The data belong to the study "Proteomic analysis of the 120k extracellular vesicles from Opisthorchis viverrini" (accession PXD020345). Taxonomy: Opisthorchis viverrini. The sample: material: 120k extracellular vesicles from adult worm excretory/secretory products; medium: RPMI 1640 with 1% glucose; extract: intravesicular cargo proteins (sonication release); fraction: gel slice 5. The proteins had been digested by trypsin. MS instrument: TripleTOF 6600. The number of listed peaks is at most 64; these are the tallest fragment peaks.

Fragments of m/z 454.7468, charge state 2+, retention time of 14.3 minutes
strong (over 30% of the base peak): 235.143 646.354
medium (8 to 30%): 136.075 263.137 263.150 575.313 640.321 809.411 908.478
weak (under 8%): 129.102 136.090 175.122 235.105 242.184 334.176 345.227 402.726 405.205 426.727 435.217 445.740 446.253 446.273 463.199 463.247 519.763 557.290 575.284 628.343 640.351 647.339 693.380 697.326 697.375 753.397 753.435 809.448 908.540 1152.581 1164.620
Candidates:
1) VYAETAVR: 0.99
Mods: none
Calculated monoisotopic mass: 907.4763 Da
Mass error: +3.0 ppm
Matched intensity: 80%
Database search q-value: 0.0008
From protein: Chromatin-modifying protein 1a (T265_11150, A0A074ZYK7)
Residues: 193-200
Species: Opisthorchis viverrini
Neutral mass: 907.479 Da
Annotated peaks: 136.075 (Imm-Y), 175.122 (y1), 235.105 (internal YA), 235.143 (a2), 263.137 (b2), 334.176 (b3), 345.227 (y3), 405.205 (y7^2), 445.740 (prec-H2O^2), 446.273 (y4), 557.290 (y5-H2O), 575.313 (y5), 628.343 (y6-H2O), 646.354 (y6), 809.411 (y7), 908.478 (prec)